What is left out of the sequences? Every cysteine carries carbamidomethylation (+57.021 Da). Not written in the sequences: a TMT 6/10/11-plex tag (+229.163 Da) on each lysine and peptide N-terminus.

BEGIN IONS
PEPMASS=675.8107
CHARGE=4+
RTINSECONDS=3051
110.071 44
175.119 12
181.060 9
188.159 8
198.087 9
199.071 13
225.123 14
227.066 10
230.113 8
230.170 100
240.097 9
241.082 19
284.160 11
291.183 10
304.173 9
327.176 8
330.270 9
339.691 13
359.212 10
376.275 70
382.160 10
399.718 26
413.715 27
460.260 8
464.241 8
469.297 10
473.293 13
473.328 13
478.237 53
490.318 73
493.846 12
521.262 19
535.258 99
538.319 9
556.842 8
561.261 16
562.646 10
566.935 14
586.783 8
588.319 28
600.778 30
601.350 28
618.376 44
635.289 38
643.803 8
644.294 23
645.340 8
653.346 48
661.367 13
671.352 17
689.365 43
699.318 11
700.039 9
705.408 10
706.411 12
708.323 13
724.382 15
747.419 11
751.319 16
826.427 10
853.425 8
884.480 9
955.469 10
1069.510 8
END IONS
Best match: ETQTHENMSQLS(+79.97)EEEQNK (80%); or ETQTHENMS(+79.97)QLSEEEQNK (20%)
Positional isomers that this scan does not fully resolve.
Protein: Kanadaptin (SLC4A1AP, Q9BWU0); Measured neutral mass: 2699.214 Da
Interpreted peaks for the first candidate: 110.071 [imm. H] | 230.113 [int. TQ] | 230.170 [tag ion] | 359.212 [b(1)] | 376.275 [y(1)] | 413.715 [b(5)++] | 460.260 [b(2)] | 473.293 [y(2)-NH3] | 478.237 [b(6)++] | 490.318 [y(2)] | 535.258 [b(7)++] | 588.319 [b(3)] | 600.778 [b(8)++] | 601.350 [y(3)-NH3] | 618.376 [y(3)] | 635.289 [b(9)-H2O++] | 644.294 [b(9)++] | 661.367 [a(4)] | 671.352 [b(4)-H2O] | 689.365 [b(4)] | 699.318 [b(10)-H2O++] | 708.323 [b(10)++] | 747.419 [y(4)] | 826.427 [b(5)] | 955.469 [b(6)] | 1069.510 [b(7)]

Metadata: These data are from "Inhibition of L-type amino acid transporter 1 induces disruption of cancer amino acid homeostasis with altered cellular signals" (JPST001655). Sample from Homo sapiens. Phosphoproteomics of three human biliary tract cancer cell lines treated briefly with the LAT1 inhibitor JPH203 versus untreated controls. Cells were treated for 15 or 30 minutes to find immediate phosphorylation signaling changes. Recorded for this sample: material: biliary tract cancer cells; strain: KKU-100; time: 30 min; extract: Fe(III)-IMAC phosphopeptide enrichment. Peptides were generated by digestion with trypsin. Instrument of acquisition: Q Exactive.